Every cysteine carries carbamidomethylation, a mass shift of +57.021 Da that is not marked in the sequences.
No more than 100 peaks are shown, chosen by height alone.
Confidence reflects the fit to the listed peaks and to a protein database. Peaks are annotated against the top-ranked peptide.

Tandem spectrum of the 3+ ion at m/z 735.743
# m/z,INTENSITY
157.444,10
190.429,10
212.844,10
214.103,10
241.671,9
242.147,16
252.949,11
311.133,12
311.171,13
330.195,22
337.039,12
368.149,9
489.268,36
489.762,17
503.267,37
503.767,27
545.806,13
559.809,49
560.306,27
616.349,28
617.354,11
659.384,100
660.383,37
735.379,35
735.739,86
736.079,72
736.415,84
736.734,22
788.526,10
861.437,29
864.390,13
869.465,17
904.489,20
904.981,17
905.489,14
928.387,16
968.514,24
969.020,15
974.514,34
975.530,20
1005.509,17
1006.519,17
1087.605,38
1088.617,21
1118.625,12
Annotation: 330.195: y6^2; 503.267: b10^2; 503.767: b10^2 13C; 559.809: b11^2; 560.306: b11^2 13C; 616.349: b12^2; 659.384: y6; 660.383: y6 13C; 735.739: p^3; 736.079: p^3 13C; 736.415: p^3 13C2; 861.437: y8; 904.489: y17^2; 968.514: y18^2; 969.020: y18^2 13C; 974.514: y9; 1005.509: b10; 1006.519: b10 13C; 1087.605: y10; 1088.617: y10 13C; 1118.625: b11
Putative IDs: {"GVIQAAGRDHIIISDPKTGTR": 0.90}
Cleavages seen: 7 of 20; Species: Bacillus atrophaeus; Residues the ladder does not order: G1-I3, A5-H10, S14-D15, P16-R21

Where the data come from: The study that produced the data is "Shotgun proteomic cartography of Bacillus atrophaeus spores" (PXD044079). Sample source (organism): Bacillus atrophaeus ATCC 9372. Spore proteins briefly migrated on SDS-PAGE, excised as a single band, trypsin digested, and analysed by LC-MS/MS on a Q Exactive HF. Sample conditions: strain: ATCC 9372; material: spores; extract: SDS-PAGE single band, trypsin digest. Proteins were digested with trypsin. Measured on Q Exactive HF.